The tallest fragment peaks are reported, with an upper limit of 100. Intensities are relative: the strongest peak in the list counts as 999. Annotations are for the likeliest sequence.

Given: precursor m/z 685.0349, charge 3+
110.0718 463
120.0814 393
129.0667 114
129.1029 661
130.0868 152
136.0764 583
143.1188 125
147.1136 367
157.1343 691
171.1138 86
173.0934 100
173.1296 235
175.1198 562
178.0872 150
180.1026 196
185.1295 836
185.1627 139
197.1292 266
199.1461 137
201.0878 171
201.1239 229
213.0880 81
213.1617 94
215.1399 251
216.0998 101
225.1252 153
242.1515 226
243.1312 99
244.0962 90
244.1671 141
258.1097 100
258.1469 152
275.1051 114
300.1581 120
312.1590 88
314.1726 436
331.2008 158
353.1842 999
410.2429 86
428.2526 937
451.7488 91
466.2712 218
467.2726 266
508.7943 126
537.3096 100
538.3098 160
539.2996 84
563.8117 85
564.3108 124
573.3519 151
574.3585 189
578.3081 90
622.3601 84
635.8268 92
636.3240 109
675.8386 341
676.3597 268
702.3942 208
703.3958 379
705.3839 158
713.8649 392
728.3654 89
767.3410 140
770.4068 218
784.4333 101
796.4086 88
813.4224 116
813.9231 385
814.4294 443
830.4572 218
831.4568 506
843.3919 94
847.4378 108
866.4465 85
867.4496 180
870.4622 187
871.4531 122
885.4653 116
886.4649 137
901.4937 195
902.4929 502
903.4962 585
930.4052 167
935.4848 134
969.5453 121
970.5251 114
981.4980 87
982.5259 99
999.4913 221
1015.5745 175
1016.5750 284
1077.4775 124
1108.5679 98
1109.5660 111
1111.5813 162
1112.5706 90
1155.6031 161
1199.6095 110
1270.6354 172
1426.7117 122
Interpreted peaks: 147.1136 y1 +K, 331.2008 y3 +PS, 428.2526 y4 +P, 784.4333 y7 +EVQ, 969.5453 y9 +GK, 1155.6031 y11 +GE, 578.3081 y11++, 1270.6354 y12 +D, 635.8268 y12++, 1426.7117 y14 +GV, 713.8649 y14++, 770.4068 y15++ +L, 813.9231 y16++ +S, 870.4622 y17++ +I, 185.1295 b2 +LA, 314.1726 b3 +E, 813.4224 b16++, 129.1029 y1-H2O, 130.0868 y1-NH3, 410.2429 y4-H2O, 676.3597 y13-H2O++, 157.1343 a2, 244.0962 internal GEG, 258.1469 internal SLG, 636.3240 y12++ isotope, 814.4294 y16++ isotope
Assignment: LAEISLGVDGEGKEVQPPSK
Match confidence: 99%
Other possibilities: none close
Modified residues: none
Molecular formula: C89H149N23O32
Theoretical neutral mass: 2052.0739 Da
Mass error: +4.4 ppm
Cleavages seen: 12 of 19
Protein match: Desmoglein-3 (DSG3, P32926)
Species: Homo sapiens
Observed mass: 2052.083 Da
Order taken from the database: L1-A2, G7-V8, G10-E11, G12-K13, E14-Q16, P18-S19

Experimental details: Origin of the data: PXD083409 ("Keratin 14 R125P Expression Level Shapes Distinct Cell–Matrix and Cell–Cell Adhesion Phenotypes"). The sample derives from Homo sapiens. Recorded for this sample: material: integrin adhesion complexes from keratinocytes; time: 72 h culture; extract: DTBP-crosslinked integrin adhesion complex isolation, in-gel trypsin digestion. Enzyme used for proteolysis: trypsin. Acquired on Q Exactive HF.